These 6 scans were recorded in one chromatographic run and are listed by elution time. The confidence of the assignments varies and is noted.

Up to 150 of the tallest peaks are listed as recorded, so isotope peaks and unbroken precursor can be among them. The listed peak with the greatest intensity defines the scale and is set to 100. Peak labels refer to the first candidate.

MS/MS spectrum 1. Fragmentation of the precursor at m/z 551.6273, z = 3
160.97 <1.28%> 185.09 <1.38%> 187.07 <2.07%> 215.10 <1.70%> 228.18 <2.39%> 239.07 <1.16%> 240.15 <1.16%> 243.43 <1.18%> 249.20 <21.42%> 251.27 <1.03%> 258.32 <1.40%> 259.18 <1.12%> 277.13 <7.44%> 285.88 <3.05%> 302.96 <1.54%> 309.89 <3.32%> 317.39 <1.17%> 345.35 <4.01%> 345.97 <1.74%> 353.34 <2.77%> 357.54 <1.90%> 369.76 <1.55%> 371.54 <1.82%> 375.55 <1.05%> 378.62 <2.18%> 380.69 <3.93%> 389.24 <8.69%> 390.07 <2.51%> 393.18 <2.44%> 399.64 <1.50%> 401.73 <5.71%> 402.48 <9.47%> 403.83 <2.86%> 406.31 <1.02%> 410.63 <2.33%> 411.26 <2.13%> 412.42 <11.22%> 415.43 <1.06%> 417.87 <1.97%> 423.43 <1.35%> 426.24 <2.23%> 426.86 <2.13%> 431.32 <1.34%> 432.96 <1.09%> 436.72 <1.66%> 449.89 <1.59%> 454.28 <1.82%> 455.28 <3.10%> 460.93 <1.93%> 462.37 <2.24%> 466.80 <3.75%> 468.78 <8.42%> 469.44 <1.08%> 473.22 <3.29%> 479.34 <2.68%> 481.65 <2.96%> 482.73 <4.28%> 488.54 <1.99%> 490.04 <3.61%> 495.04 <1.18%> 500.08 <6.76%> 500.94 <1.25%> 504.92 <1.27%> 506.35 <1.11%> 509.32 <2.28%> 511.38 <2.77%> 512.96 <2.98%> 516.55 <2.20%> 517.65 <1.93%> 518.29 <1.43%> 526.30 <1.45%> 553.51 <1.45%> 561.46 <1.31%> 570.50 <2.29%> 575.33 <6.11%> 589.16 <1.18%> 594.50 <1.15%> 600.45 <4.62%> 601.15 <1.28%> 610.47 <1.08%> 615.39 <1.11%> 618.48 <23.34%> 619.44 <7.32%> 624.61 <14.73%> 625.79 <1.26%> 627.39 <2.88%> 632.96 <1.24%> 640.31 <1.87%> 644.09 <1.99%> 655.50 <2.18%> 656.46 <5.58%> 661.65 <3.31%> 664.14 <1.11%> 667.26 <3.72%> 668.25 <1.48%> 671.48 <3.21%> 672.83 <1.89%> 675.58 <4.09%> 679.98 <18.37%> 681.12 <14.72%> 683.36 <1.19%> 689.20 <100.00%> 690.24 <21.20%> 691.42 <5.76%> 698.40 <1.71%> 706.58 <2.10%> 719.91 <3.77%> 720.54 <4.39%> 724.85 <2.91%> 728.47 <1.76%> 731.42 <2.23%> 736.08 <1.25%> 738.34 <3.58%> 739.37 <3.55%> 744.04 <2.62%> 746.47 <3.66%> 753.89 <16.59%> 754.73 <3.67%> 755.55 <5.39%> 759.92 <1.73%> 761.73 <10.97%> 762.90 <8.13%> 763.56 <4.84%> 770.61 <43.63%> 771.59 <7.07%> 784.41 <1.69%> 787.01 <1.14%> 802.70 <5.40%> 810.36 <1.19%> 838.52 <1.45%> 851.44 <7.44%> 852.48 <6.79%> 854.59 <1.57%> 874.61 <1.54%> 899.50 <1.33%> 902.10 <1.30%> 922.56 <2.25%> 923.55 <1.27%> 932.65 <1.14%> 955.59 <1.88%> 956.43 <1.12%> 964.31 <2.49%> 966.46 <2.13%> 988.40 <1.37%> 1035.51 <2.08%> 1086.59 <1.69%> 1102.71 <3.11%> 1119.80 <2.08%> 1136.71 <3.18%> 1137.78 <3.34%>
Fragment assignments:
y3	389.24
y5	618.48
y6(2+)	345.35
y7(2+)	401.73
y10(2+)	624.61
y12(2+)	770.61
b2	277.13
b6	851.44
b7	964.31
b8	1035.51
b12(2+)	753.89
y11-H2O(2+)	679.98
a2	249.20
y11(2+) or b11(2+)	689.20
y12-H2O(2+) or y12-NH3(2+)	761.73
y3 iso1	390.07
y5 iso1	619.44
Best candidate: IYERC(cam)ELATKLEK
How sure: high
Other contenders: -
Error: -0.2 ppm
Precursor neutral mass: 1651.860 Da

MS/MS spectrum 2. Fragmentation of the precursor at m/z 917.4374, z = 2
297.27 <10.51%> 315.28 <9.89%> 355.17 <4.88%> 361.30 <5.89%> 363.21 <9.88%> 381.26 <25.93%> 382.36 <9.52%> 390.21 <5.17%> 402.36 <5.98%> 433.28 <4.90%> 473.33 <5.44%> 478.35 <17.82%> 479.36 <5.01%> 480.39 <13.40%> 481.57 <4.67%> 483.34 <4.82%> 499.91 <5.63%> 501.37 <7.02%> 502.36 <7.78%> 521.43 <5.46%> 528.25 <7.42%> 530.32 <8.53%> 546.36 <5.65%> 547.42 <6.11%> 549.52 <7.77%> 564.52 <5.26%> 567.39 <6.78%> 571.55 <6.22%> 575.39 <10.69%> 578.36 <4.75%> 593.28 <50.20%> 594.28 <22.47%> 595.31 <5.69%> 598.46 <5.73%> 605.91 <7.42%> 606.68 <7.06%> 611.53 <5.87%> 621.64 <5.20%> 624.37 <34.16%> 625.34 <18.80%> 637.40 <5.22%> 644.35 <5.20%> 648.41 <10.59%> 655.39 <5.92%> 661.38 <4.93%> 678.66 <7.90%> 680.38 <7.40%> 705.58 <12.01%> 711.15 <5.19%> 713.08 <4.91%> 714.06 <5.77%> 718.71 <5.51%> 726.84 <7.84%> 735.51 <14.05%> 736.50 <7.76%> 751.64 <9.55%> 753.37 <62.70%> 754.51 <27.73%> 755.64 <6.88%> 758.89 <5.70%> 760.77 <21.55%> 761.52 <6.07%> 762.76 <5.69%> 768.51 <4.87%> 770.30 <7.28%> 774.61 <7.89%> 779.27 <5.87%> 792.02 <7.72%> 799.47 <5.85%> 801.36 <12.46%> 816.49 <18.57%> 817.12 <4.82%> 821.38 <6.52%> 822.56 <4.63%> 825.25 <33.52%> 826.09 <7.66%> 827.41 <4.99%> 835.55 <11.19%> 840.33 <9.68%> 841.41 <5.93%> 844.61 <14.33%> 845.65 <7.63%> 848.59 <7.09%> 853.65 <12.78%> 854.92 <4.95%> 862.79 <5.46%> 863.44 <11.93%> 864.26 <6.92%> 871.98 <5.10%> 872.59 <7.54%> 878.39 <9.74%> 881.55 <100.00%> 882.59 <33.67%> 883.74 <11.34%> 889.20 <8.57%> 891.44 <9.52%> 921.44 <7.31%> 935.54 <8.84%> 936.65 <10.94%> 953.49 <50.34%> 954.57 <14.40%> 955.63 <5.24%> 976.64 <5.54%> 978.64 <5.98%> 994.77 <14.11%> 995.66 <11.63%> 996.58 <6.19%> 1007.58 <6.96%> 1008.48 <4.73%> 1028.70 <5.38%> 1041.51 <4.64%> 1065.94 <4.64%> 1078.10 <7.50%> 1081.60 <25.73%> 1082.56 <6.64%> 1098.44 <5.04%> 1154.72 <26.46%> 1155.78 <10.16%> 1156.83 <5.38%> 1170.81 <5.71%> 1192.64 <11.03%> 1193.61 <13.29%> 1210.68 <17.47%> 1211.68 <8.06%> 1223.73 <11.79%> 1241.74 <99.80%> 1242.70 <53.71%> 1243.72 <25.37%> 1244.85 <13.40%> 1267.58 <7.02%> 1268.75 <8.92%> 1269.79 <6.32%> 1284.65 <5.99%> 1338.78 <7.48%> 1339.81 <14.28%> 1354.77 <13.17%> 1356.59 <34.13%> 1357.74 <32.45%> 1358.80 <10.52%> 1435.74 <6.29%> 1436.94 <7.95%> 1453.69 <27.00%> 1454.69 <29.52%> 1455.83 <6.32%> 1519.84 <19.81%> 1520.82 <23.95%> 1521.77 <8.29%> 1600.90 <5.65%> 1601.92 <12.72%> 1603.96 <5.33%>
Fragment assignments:
y3	381.26
y4	480.39
y5	567.39
y6	624.37
y7	753.37
y8	881.55
y9	994.77
y10	1154.72
y11	1241.74
y12	1356.59
y13	1519.84
y14(2+)	825.25
y15(2+)	889.20
b3	315.28
b4	478.35
b5	593.28
b6	680.38
b7	840.33
b8	953.49
b9	1081.60
b10	1210.68
b11	1267.58
b12	1354.77
b13	1453.69
b14	1600.90
b15(2+)	844.61
y7-H2O	735.51
y9-H2O	976.64
y12-H2O	1338.78
b3-H2O	297.27
b5-H2O	575.39
b8-H2O	935.54
b10-H2O	1192.64
b10-NH3	1193.61
b13-H2O	1435.74
y3 iso1	382.36
b4 iso1	479.36
y4 iso1	481.57
b5 iso1	594.28
y7 iso1	754.51
b7 iso1	841.41
y8 iso1	882.59
b8 iso1	954.57
b9 iso1	1082.56
y10 iso1	1155.78
b10 iso1	1211.68
y11 iso1	1242.70
y12 iso1	1357.74
b13 iso1	1454.69
Best candidate: GKEYDSC(cam)IKEGSVFSK
How sure: high
Other contenders: -
Error: -0.7 ppm
Precursor neutral mass: 1832.860 Da

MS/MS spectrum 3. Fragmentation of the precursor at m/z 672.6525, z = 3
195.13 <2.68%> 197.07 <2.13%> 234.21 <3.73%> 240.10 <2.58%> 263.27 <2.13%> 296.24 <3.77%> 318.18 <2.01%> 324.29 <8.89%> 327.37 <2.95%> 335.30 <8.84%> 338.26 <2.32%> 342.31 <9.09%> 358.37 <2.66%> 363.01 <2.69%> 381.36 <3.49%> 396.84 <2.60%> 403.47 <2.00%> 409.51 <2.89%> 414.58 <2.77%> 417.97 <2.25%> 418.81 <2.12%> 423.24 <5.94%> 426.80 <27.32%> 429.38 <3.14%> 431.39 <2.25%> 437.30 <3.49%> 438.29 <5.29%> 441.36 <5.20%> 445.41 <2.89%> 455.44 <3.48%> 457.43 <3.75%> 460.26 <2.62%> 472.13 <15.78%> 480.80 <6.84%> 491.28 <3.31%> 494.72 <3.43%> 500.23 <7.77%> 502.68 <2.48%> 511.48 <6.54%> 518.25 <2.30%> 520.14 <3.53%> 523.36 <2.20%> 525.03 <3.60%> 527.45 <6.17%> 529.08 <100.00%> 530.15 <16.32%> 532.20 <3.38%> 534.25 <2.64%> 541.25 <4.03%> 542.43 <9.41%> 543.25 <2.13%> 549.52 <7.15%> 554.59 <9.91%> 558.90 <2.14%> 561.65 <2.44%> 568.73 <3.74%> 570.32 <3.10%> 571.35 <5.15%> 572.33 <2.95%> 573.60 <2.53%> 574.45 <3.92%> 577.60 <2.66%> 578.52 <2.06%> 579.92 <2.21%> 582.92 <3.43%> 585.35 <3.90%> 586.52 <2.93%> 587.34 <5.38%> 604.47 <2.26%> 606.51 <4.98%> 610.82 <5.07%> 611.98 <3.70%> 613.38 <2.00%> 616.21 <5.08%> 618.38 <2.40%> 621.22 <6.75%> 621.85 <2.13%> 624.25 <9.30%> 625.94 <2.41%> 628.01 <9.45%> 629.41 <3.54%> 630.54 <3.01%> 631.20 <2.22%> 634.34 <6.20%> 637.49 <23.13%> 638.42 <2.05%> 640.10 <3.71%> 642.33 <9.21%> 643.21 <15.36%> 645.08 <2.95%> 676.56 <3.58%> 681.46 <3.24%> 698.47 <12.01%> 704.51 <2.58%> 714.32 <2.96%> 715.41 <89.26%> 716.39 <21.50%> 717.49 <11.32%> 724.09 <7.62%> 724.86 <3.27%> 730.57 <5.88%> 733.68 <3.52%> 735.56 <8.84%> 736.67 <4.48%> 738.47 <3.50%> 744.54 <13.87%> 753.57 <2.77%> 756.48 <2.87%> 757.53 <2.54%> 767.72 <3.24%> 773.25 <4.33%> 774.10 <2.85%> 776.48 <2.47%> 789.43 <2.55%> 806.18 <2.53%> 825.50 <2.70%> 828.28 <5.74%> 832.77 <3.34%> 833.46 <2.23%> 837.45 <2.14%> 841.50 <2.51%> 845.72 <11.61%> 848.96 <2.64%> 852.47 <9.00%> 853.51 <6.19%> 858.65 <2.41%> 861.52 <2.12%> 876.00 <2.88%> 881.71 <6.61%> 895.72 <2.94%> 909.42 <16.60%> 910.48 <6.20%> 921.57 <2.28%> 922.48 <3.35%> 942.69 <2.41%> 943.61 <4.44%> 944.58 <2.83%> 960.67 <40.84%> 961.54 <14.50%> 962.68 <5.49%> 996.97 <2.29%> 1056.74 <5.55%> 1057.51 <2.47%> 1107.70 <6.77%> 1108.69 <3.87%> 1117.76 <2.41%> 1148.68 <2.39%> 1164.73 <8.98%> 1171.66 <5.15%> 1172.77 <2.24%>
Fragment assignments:
y2	335.30
y5	715.41
y6	852.47
y6(2+)	426.80
y7	909.42
y9	1171.66
b3	327.37
b4	441.36
b5	570.32
b6	698.47
b8	960.67
b9	1107.70
b9(2+)	554.59
b10	1164.73
b12(2+)	744.54
b11-H2O(2+)	642.33
b12-H2O(2+)	735.56
a5	542.43
y3 or b8-H2O(2+)	472.13
y8(2+) or y4	529.08
y13(2+) or b7	845.72
y5 iso1	716.39
y6 iso1	853.51
y7 iso1	910.48
b8 iso1	961.54
b9 iso1	1108.69
y9 iso1	1172.77
Best candidate: LGRNEKFDFGHWGHC(cam)R
How sure: high
Other contenders: -
Error: +1.2 ppm
Precursor neutral mass: 2014.936 Da

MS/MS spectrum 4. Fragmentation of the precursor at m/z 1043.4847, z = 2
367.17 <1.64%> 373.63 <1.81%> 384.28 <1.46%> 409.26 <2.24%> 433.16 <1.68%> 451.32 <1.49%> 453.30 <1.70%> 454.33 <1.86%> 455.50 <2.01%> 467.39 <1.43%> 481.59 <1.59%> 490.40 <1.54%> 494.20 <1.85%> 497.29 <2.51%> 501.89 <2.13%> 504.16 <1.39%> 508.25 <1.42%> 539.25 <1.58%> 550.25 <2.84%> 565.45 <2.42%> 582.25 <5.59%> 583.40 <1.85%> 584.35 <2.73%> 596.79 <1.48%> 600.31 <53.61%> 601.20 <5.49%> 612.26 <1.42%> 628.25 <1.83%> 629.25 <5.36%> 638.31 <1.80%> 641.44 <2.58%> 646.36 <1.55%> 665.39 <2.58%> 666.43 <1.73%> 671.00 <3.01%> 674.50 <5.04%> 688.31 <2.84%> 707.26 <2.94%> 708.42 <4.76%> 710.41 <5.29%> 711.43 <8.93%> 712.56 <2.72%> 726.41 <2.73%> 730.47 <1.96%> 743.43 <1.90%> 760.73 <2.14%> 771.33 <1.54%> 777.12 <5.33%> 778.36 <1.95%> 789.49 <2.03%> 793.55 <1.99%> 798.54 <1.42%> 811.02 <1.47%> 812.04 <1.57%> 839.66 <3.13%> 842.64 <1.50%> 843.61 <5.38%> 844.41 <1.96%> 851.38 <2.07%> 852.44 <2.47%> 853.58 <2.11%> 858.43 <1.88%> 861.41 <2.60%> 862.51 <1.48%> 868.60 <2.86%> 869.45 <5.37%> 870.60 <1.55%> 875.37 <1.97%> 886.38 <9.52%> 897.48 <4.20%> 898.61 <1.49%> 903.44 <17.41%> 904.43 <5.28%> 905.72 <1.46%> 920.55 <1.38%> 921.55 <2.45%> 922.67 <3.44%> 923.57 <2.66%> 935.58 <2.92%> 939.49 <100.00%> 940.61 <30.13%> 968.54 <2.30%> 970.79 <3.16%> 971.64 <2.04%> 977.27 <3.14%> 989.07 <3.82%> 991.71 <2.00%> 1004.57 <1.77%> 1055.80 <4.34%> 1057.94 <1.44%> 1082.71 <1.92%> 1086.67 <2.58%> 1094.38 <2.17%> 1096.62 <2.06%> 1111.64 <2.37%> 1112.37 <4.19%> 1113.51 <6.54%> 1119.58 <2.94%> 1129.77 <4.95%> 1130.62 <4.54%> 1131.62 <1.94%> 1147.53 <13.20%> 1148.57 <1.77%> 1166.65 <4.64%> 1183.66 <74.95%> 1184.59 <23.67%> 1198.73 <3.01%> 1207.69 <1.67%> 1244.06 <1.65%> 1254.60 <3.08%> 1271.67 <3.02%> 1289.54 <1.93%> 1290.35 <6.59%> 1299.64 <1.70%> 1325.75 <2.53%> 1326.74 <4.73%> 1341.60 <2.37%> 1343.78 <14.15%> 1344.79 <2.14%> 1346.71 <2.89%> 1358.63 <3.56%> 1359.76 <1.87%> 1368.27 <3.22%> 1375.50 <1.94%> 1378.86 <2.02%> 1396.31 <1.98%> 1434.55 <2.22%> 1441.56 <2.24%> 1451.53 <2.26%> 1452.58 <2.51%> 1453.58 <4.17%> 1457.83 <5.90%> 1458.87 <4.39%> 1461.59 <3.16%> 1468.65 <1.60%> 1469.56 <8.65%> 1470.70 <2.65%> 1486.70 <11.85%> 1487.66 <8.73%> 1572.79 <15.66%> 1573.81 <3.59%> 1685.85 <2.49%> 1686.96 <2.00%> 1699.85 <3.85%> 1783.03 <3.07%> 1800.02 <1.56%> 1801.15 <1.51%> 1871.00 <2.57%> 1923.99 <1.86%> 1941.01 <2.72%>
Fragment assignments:
y5	600.31
y8	939.49
y9	1086.67
y10	1183.66
y11	1343.78
y12	1457.83
y13	1572.79
y14	1685.85
y16	1871.00
b6	629.25
b8	903.44
b10	1147.53
b12	1358.63
b13	1486.70
y6-H2O	710.41
y6-NH3	711.43
y8-H2O	921.55
y10-NH3	1166.65
y11-H2O	1325.75
y11-NH3	1326.74
b5-NH3	497.29
b7-NH3	726.41
b8-NH3	886.38
b12-NH3	1341.60
b13-NH3	1469.56
a10	1119.58
y5 iso1	601.20
y6-NH3 iso1	712.56
b8 iso1	904.43
y8 iso1	940.61
b10 iso1	1148.57
y10 iso1	1184.59
y11 iso1	1344.79
b12 iso1	1359.76
y12 iso1	1458.87
b13-NH3 iso1	1470.70
b13 iso1	1487.66
y13 iso1	1573.81
y14 iso1	1686.96
Best candidate: SQANLDNC(cam)PFPNQPDLQK
How sure: high
Other contenders: -
Error: -1.8 ppm
Precursor neutral mass: 2084.955 Da

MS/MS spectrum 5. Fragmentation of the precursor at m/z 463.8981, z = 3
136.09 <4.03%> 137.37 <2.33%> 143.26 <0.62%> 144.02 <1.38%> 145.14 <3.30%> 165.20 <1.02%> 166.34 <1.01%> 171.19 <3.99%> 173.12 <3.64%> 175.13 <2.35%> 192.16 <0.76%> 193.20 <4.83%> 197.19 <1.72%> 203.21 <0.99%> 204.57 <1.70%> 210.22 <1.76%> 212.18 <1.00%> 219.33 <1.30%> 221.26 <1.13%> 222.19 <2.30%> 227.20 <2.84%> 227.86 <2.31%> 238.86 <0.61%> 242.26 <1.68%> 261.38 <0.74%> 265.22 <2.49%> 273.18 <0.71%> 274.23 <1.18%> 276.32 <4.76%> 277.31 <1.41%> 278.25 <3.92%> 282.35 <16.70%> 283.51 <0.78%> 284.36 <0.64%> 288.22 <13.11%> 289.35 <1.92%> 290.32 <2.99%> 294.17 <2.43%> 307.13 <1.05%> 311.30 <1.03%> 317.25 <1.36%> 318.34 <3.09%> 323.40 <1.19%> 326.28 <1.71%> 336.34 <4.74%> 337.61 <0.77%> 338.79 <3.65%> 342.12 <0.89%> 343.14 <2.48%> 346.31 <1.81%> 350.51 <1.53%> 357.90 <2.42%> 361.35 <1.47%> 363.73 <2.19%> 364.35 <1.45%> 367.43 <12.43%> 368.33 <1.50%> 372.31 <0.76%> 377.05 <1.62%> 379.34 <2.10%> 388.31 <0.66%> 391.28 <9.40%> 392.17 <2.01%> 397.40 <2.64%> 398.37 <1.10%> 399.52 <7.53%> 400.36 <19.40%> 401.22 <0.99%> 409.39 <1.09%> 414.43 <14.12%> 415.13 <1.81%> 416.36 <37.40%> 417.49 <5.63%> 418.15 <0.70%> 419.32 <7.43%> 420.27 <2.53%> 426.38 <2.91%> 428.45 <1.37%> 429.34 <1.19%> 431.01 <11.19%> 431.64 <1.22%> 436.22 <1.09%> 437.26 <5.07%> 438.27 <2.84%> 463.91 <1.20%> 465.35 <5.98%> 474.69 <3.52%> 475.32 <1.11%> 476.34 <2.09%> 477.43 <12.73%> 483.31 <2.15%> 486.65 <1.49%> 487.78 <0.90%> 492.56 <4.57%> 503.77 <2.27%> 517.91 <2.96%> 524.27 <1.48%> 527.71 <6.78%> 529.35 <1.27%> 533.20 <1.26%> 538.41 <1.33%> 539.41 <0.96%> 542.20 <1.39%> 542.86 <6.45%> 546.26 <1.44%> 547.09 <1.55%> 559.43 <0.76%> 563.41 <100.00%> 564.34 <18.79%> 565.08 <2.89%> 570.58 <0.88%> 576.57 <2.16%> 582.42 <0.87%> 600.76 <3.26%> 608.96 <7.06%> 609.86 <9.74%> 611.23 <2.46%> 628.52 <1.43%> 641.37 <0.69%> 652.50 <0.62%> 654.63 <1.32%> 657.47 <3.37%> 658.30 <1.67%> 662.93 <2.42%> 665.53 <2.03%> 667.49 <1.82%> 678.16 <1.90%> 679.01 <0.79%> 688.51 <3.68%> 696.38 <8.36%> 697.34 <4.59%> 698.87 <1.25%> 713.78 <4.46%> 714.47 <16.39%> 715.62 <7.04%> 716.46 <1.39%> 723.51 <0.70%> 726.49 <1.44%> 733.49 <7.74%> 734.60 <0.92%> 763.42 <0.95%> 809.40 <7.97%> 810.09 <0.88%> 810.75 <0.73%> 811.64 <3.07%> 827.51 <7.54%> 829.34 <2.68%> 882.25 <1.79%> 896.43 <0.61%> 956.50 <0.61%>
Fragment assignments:
y1	175.13
y2	288.22
y3	416.36
y4	563.41
y4(2+)	282.35
y6	733.49
y6(2+)	367.43
y8(2+)	477.43
b2	173.12
b3	336.34
b4	437.26
b7	714.47
b8	827.51
b8(2+)	414.43
b7-H2O	696.38
b8-H2O	809.40
imm. Y	136.09
y3 iso1	417.49
y4 iso1	564.34
b7-H2O iso1	697.34
b7 iso1	715.62
y6 iso1	734.60
Best candidate: GDYTGYGLFQIR
How sure: high
Other contenders: -
Error: +0.0 ppm
Protein match: Lysozyme like 4 (LYZL4, A0A8D1GZ77)
Residues: 68-79
Precursor neutral mass: 1388.672 Da

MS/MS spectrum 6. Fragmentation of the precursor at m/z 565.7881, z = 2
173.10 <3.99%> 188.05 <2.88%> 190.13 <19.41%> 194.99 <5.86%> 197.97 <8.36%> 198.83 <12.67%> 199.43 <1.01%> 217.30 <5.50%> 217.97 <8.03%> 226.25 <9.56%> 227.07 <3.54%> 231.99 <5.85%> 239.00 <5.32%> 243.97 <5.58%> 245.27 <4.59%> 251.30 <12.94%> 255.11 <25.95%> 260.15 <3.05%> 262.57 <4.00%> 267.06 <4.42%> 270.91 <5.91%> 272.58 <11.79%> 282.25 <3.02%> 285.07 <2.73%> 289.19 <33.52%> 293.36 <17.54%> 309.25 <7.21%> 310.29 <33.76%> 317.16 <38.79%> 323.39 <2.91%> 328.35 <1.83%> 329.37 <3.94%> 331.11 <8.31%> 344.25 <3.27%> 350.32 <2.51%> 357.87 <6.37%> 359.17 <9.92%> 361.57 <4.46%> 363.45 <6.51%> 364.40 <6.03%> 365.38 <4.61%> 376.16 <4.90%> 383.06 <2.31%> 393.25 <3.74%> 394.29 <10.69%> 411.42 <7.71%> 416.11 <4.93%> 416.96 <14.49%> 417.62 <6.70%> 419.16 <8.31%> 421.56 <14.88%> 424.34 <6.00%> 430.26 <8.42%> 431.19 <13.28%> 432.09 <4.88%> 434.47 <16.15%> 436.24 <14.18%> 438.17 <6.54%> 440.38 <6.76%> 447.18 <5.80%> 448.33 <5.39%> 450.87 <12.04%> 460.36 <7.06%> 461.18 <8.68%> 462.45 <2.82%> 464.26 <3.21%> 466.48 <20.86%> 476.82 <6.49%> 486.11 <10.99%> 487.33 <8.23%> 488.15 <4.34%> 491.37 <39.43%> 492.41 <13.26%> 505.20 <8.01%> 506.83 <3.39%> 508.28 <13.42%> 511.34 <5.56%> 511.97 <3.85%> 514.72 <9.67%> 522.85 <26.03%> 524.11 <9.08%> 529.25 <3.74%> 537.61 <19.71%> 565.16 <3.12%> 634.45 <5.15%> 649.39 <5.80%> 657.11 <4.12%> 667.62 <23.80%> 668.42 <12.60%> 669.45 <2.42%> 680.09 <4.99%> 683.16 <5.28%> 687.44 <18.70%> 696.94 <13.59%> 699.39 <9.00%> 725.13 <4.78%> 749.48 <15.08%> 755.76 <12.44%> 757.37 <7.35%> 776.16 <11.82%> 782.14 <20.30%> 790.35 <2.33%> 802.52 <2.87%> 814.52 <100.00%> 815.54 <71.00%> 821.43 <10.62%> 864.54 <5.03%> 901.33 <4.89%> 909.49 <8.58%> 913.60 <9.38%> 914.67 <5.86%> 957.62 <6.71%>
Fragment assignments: -
Best candidate: no reliable match
Precursor neutral mass: 1129.562 Da

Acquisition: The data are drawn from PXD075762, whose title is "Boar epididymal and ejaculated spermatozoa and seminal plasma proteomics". This sample is of Sus scrofa domesticus origin. The sample: strain: Pietrain; material: ejaculated spermatozoa; health: mature fertile; fraction: gel band 18; extract: SDS extraction, SDS-PAGE in-gel tryptic digest. Proteolysis: trypsin. The peptide ions were fragmented by CID; the mass spectrometer was LTQ Orbitrap Velos. The fragment scans are low resolution (about ±0.5 m/z).